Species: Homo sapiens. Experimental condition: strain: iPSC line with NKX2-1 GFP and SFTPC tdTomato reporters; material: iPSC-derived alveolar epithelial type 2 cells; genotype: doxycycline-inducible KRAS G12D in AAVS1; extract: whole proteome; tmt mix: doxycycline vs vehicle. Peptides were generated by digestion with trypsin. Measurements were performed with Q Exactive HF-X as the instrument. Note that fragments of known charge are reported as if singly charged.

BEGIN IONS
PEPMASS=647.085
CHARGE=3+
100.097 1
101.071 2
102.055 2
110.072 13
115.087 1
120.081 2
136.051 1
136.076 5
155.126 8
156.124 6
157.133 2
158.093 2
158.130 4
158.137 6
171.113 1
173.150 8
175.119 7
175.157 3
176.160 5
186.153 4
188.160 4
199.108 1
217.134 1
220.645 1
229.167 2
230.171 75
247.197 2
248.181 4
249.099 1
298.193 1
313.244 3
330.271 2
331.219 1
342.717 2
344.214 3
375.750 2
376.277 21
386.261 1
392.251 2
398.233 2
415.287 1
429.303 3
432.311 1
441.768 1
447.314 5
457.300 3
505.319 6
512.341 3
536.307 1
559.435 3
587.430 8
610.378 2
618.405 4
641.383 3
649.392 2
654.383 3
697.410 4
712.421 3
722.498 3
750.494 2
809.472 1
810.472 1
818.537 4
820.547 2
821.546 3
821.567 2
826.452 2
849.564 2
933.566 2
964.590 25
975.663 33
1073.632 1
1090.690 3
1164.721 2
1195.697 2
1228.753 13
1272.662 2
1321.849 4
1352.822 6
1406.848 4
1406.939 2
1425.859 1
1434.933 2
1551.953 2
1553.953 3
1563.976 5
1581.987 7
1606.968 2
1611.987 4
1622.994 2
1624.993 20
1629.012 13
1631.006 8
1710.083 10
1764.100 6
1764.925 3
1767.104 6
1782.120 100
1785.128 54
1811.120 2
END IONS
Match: [+229.1629]-K[+229.1629]YVDK[+229.1629]LEK[+229.1629] (99%)
Modifications: a TMT 6/10/11-plex tag on the N-terminus, a TMT 6/10/11-plex tag on K1, a TMT 6/10/11-plex tag on K5 and a TMT 6/10/11-plex tag on K8; Chemical formula: C79[13C]16H159N15[15N]4O22; Explained intensity: 33%; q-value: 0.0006; Source protein: Ubiquitin carboxyl-terminal hydrolase 5 (USP5, P45974); Location: 353-360; Organism: Homo sapiens; Neutral mass: 1938.233 Da
Ions assigned: imm. E at 102.055, imm. Y at 136.076, whole tag at 230.171, b(2) 2+ at 375.750, y(1) at 376.277, y(2) at 505.319, a(1) at 559.435, b(1) at 587.430, y(3) at 618.405, a(2) at 722.498, b(2) at 750.494, a(3) at 821.567, b(3) at 849.564, b(4) at 964.590, y(4) at 975.663, y(5) at 1090.690, b(5) at 1321.849, y(7) at 1352.822, a(6) at 1406.939, b(6) at 1434.933, b(7) at 1563.976